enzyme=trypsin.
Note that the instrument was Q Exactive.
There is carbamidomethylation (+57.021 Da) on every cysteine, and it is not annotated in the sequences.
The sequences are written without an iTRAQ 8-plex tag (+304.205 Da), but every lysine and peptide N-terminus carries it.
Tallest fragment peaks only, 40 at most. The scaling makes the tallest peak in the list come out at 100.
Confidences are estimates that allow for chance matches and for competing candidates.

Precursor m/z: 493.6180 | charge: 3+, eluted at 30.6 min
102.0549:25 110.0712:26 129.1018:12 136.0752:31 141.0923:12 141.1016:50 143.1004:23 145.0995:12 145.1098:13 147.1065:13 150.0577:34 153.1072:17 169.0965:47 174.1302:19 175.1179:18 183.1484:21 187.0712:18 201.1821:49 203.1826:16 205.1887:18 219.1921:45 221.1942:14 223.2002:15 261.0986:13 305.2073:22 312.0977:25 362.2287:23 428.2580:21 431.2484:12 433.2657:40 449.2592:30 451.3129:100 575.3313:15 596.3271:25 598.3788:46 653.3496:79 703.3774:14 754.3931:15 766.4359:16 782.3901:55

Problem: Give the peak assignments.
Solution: y1 +K at 451.3129, y2 +F at 598.3788, b1 +G at 362.2287, b2 +S at 449.2592, b3 +F at 596.3271, b4 +G at 653.3496, b5 +E at 782.3901, b2-18 at 431.2484, a5 at 754.3931, Imm-E at 102.0549, tag ion at 305.2073

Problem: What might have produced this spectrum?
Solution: GSFGEVFK 99%

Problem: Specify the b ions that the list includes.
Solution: b1, b2, b3, b4 and b5.

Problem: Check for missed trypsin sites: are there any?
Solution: The peptide contains none.

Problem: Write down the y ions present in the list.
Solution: y1 and y2.

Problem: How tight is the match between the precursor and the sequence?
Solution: By calculation the m/z is 493.6203, which means an error of -4.6 ppm.